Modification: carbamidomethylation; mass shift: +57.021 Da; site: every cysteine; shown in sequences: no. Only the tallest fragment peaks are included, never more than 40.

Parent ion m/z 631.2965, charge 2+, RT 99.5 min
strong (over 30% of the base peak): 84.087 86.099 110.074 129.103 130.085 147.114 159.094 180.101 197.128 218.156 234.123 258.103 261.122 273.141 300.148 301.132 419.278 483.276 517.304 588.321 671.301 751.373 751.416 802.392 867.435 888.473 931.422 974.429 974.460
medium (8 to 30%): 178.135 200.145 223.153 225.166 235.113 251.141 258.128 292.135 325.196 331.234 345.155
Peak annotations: y8 (974.46); b3 (345.16); imm(H) (110.07); imm(W) (159.09)
Best candidate: TWGMQHFAQR
Assignment confidence: tentative
Next best: none

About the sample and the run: Recorded for this sample: organism: Helicobacter pylori. Protease used: trypsin.